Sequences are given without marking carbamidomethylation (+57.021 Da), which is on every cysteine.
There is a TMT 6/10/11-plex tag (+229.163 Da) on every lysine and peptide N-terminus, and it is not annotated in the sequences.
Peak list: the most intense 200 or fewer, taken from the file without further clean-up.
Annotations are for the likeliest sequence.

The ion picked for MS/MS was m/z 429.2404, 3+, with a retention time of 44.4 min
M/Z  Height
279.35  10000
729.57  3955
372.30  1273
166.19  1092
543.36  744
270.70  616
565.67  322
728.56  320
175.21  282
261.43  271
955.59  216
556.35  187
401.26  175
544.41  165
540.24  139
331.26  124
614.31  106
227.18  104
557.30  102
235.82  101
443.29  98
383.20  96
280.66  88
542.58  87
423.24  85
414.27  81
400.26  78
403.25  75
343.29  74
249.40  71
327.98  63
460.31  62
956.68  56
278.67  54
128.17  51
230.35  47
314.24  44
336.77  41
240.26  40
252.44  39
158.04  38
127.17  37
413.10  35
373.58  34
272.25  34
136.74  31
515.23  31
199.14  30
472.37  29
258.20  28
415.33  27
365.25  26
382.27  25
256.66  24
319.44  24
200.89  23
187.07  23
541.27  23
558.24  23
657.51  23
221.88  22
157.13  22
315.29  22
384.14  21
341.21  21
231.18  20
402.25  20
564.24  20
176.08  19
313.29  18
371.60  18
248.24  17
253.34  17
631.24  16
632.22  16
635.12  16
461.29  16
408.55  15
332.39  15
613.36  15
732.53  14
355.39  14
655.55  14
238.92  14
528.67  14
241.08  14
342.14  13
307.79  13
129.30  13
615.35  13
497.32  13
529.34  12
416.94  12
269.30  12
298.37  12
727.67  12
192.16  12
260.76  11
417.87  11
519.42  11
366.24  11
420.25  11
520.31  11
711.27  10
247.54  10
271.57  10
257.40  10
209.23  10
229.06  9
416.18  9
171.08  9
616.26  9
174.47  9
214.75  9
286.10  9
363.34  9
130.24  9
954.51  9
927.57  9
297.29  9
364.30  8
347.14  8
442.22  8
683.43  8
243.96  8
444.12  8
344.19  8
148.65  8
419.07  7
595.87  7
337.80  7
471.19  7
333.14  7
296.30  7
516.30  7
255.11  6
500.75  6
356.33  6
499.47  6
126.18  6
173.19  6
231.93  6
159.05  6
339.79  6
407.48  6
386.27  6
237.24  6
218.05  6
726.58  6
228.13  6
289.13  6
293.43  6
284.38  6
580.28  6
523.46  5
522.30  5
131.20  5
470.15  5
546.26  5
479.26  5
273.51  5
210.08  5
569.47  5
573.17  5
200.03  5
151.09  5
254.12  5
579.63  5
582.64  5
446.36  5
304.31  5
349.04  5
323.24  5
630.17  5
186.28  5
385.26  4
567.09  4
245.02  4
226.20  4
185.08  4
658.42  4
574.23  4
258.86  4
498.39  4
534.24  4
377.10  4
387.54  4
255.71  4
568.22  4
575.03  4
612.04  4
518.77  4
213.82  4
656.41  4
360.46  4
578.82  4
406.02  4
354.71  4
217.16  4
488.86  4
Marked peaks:
* 175.21 = y1
* 166.19 = y2^2
* 279.35 = y4^2
* 372.30 = y6^2
* 543.36 = b3
* 729.57 = b5
* 955.59 = b7
* 544.41 = b3 iso1
* 956.68 = b7 iso1
Proposed sequence: LAEADPERR, high, 99%
Chemical formula: C51[13C]4H93N16[15N]O18
Theoretical neutral mass: 1284.6989 Da
Share of listed intensity explained: 76%
Cleavages seen: 4 of 8
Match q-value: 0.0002
Protein: Ubiquitinconjugating enzyme subfamily protein (PAPYR_6789, A0ABQ8UK41)
Observed mass: 1284.699 Da
Residues the ladder does not order: L1-E3, A4-D5, P6-E7

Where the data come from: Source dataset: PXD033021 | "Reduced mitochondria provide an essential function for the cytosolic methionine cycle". Sample origin: Paratrimastix pyriformis. Sample conditions: material: cells; tmt channels: differential centrifugation subcellular fractions (LOPIT). Protease used: trypsin. Fragmentation by CID; spectra measured on Orbitrap Fusion. Fragments were measured at unit resolution, so match them within 0.5 m/z.